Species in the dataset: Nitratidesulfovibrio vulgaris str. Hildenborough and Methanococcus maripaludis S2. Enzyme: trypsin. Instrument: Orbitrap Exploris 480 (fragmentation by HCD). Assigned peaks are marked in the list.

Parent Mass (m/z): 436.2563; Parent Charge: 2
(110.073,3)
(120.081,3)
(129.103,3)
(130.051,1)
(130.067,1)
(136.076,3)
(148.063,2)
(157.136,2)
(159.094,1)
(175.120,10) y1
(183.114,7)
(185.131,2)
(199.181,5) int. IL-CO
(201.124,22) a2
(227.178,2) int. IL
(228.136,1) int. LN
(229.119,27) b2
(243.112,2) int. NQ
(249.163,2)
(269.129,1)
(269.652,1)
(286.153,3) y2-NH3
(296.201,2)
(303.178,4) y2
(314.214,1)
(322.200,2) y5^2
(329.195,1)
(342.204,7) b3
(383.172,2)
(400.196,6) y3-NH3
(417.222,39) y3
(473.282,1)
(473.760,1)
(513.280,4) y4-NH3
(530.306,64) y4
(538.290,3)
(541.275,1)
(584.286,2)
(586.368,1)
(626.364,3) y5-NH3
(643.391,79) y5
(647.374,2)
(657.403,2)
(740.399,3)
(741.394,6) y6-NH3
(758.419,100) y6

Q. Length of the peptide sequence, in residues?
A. A total of 7 residues.

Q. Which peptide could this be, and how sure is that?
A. IDILNQR
Reliability: confident

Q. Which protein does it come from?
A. Cell division initiation protein DivIVA (divIVA, Q72CB0, Nitratidesulfovibrio vulgaris), residues 6 to 12.

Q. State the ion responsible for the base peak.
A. Ion: y6. m/z: 758.419. Corresponds to the last 6 residues (DILNQR), charge 1+.

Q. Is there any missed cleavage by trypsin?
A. No missed cleavages.

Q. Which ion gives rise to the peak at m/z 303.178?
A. Peak m/z 303.178 -> y2: the last 2 residues (QR), charge 1+.